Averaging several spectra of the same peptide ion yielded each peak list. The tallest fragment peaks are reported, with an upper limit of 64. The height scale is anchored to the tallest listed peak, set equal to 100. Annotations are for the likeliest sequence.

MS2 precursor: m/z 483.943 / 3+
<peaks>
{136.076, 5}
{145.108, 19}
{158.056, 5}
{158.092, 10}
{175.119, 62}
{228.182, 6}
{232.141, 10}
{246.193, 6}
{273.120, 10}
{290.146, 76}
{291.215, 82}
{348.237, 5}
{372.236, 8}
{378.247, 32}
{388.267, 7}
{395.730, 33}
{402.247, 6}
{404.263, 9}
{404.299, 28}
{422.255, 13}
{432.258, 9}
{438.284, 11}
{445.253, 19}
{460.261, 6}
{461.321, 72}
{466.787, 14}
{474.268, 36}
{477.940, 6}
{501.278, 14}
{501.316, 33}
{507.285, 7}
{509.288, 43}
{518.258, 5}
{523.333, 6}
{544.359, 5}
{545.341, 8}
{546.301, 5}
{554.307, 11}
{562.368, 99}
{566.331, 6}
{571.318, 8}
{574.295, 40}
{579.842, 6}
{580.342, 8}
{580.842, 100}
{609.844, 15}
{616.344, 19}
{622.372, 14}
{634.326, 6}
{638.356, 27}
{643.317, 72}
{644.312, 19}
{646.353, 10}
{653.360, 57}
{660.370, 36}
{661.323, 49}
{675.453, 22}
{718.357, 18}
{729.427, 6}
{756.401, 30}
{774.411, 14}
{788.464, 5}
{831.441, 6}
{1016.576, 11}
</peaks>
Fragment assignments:
* 580.842 = b8 2+
* 290.146 = y2
* 175.119 = y1
* 660.370 = b5
* 501.316 = internal-LDK(itraq4)
* 395.730 = y5 2+
* 638.356 = b9 2+
* 145.108 = tag ion
* 616.344 = internal-DK(itraq4)LD
* 609.844 = y9 2+
* 466.787 = b6 2+
* 501.278 = y7-NH3 2+
* 273.120 = y2-NH3
* 232.141 = b1
* 158.092 = y1-NH3
* 404.263 = a3
* 432.258 = b3
* 545.341 = b4
* 523.333 = b7 2+
* 566.331 = y8 2+
* 477.940 = precursor-H2O 3+
* 518.258 = y4
Match: (itraq4)-SSLLDK(itraq4)LDDR
Est. probability: 0.99
Other contenders: none close
Molecular formula: C56[13C]6H108N16[15N]2O21
Monoisotopic mass: 1448.8078 Da
Share of listed intensity explained: 36%
Backbone bonds with an ion: 9 of 9
Order not fixed by the main ion series: none

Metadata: Sample origin: Plasmodium falciparum. The data were collected using HCD fragmentation.